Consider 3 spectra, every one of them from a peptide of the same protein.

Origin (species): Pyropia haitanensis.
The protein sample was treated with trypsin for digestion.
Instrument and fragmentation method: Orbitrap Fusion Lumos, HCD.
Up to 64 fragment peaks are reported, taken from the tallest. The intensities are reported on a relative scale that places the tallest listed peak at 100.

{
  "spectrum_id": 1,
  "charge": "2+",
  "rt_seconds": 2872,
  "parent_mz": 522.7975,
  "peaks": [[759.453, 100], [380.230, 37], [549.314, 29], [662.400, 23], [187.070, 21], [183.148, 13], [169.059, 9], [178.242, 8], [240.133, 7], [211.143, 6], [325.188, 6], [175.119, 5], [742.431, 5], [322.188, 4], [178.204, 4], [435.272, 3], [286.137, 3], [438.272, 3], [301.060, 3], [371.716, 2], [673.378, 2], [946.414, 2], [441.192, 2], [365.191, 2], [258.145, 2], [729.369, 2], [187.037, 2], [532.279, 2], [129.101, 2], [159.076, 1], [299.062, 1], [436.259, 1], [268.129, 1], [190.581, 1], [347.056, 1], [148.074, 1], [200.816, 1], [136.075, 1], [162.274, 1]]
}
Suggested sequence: EGVPLNLFR
Probability: 99%
Fragment matches: y1 = 175.119; y2 = 322.188; y3 = 435.272; y4 = 549.314; y5 = 662.400; y6 = 759.453; y6++ = 380.230; b2 = 187.070; b3 = 286.137; y6-NH3 = 742.431; y6-NH3++ = 371.716; b2-H2O = 169.059; b3-H2O = 268.129; a2 = 159.076; a3 = 258.145; PL-CO internal = 183.148; PL internal = 211.143; PLN internal = 325.188; PLNL internal = 438.272

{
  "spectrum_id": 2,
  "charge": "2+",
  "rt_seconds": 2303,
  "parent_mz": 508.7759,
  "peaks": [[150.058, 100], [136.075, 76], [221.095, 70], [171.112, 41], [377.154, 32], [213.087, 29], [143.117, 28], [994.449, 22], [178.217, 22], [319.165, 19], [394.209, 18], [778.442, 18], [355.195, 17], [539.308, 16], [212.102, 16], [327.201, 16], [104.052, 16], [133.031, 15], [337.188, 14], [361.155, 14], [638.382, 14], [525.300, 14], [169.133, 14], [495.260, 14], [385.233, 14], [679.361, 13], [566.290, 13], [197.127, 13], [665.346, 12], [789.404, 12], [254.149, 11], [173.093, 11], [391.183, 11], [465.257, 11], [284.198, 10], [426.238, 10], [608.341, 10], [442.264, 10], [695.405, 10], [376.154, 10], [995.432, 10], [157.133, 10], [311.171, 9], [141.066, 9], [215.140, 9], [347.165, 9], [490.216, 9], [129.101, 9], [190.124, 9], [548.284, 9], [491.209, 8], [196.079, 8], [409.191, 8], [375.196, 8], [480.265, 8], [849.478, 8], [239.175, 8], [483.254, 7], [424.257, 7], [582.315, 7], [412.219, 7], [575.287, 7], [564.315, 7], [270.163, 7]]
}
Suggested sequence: VAITGPVGTAM
Probability: 99%
Fragment matches: y1 = 150.058; y2 = 221.095; y6 = 575.287; b2 = 171.112; b3 = 284.198; b5 = 442.264; b6 = 539.308; b7 = 638.382; b8 = 695.405; y4-H2O = 361.155; b5-H2O = 424.257; b9-H2O = 778.442; b10-H2O = 849.478; a2 = 143.117; GPV internal = 254.149; GPVG internal = 311.171; TGPV internal = 355.195; imm(M) = 104.052

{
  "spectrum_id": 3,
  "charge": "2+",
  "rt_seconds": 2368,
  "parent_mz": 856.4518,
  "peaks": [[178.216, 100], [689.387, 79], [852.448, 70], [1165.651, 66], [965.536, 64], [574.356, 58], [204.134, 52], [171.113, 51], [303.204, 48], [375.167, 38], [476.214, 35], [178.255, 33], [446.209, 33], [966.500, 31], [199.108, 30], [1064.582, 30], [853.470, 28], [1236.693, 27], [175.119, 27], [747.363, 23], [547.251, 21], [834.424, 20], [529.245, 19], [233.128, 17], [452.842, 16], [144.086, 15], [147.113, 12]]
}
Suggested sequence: TPYNATVLYN(deam)GTLVGK
Probability: 99%
Fragment matches: y1 = 147.113; y2 = 204.134; y3 = 303.204; y6 = 574.356; y7 = 689.387; y8 = 852.448; y9 = 965.536; y11 = 1165.651; y12 = 1236.693; b2 = 199.108; b4 = 476.214; b5 = 547.251; b7 = 747.363; y8-H2O = 834.424; b5-H2O = 529.245; a2 = 171.113; PYN internal = 375.167

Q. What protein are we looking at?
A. Uncharacterized protein (I4F81_010213, A0ACC3CD10, Pyropia yezoensis).

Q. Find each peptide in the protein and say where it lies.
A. EGVPLNLFR (62-70), TPYNATVLYNGTLVGK (73-88), VAITGPVGTAM (182-192).

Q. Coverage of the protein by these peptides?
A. Residue count: 36 covered of 352 total (10%).